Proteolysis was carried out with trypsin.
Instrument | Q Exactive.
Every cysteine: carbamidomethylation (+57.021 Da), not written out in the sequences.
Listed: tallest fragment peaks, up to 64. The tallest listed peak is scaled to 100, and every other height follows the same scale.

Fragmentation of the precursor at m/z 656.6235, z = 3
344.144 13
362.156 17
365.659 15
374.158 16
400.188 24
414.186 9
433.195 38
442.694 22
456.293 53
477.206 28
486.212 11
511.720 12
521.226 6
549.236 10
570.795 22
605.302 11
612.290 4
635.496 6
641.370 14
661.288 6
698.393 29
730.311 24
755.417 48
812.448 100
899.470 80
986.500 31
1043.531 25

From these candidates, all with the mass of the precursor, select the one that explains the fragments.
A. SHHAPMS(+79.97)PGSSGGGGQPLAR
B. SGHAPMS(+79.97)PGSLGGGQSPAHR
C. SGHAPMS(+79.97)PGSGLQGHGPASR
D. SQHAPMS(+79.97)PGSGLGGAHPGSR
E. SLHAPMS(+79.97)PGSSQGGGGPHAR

Answer: A
How many b and y ions does each candidate match? 12 for A, 0 for B, 0 for C, 0 for D and 0 for E.

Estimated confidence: 0.99
Interpreted peaks:
y4+ 456.293
y6+ 641.370
y7+ 698.393
y8+ 755.417
y9+ 812.448
y10+ 899.470
y11+ 986.500
y12+ 1043.531
y13++ 570.795
b3+ 362.156
b4+ 433.195
b6+ 661.288
y14-H3PO4++ 605.302
b3-H2O+ 344.144
b7-H3PO4+ 730.311
b7-H3PO4++ 365.659
b8-H3PO4++ 414.186
b9-H3PO4++ 442.694
b10-H3PO4++ 486.212